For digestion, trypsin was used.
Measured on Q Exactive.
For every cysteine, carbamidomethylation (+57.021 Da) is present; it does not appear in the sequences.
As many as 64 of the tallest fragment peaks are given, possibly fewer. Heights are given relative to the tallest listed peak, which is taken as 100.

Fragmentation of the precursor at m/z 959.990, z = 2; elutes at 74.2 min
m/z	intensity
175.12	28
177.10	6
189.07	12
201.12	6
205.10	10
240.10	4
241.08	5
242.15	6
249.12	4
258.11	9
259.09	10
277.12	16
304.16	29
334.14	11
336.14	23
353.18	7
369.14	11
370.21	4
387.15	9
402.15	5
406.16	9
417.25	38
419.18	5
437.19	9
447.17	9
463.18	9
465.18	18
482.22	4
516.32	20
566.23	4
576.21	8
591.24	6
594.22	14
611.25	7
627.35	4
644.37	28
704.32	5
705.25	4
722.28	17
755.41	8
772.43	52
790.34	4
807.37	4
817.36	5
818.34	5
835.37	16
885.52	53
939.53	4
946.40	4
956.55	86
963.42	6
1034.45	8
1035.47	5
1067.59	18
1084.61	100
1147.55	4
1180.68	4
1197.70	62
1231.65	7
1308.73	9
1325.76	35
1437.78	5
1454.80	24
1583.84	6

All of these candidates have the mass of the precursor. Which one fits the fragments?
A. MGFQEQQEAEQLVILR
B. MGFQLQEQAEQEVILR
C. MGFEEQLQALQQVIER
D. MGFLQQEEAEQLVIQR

C, i.e. MGFEEQLQALQQVIER. The counts of b and y ions that match are 4 for A, 4 for B, 22 for C and 8 for D.

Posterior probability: 99%
Fragment matches: y1 (175.12); int GF-CO (177.10); b2 (189.07); int GF (205.10); int EQ-H2O (240.10); int EE-H2O (241.08); int QL (242.15); int FE-CO (249.12); int EQ (258.11); int EE (259.09); int FE (277.12); y2 (304.16); int GFE (334.14); b3 (336.14); int EEQ-H2O (369.14); int QLQ (370.21); int EEQ (387.15); int FEE (406.16); y3 (417.25); a4 (437.19); b4-H2O (447.17); int GFEE (463.18); b4 (465.18); y4 (516.32); a5 (566.23); b5-H2O (576.21); b5 (594.22); y5-NH3 (627.35); y5 (644.37); b6 (722.28); y6-NH3 (755.41); y6 (772.43); a7 (807.37); b7-H2O (817.36); b7-NH3 (818.34); b7 (835.37); y7 (885.52); y8-NH3 (939.53); b8-NH3 (946.40); y8 (956.55); b8 (963.42); b9 (1034.45); b9 M+1 (1035.47); y9-NH3 (1067.59); y9 (1084.61); b10 (1147.55); y10-NH3 (1180.68); y10 (1197.70); y11-NH3 (1308.73); y11 (1325.76); y12-NH3 (1437.78); y12 (1454.80); y13 (1583.84)